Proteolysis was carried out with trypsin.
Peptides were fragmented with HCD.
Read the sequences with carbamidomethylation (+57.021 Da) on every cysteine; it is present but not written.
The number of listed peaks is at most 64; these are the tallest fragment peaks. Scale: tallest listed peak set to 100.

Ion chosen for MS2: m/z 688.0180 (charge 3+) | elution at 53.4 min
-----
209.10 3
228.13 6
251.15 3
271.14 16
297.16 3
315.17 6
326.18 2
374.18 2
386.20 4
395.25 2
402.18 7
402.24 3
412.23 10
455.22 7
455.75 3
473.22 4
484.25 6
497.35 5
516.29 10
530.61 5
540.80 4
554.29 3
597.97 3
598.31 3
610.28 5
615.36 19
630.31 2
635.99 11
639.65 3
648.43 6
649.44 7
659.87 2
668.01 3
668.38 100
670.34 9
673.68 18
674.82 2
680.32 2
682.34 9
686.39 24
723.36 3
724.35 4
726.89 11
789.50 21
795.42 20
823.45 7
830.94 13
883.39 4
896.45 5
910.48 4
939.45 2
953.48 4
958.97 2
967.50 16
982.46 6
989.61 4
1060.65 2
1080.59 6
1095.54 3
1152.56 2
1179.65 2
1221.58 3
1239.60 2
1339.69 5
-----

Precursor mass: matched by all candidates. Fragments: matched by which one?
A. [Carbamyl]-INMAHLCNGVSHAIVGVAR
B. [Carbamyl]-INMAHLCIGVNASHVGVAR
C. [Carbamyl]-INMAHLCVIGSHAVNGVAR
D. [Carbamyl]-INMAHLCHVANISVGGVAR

Which one? C, [Carbamyl]-INMAHLCVIGSHAVNGVAR. Count of matched b and y ions: 15 for A, 18 for B, 31 for C and 15 for D.

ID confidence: confident
Marked peaks:
- 402.24: y4
- 516.29: y5
- 615.36: y6
- 686.39: y7
- 823.45: y8
- 412.23: y8 2+
- 910.48: y9
- 455.75: y9 2+
- 967.50: y10
- 484.25: y10 2+
- 1080.59: y11
- 540.80: y11 2+
- 1179.65: y12
- 1339.69: y13
- 670.34: y13 2+
- 726.89: y14 2+
- 795.42: y15 2+
- 830.94: y16 2+
- 554.29: y16 3+
- 896.45: y17 2+
- 597.97: y17 3+
- 953.48: y18 2+
- 635.99: y18 3+
- 271.14: b2
- 402.18: b3
- 473.22: b4
- 610.28: b5
- 723.36: b6
- 883.39: b7
- 982.46: b8
- 1095.54: b9
- 1152.56: b10
- 1239.60: b11
- 724.35: b13 2+
- 1221.58: b11-H2O
- 374.18: a3
- 682.34: p-NH3 3+
- 209.10: internal AH
- 228.13: internal GVA
- 251.15: internal HL
- 598.31: y17 3+ M+1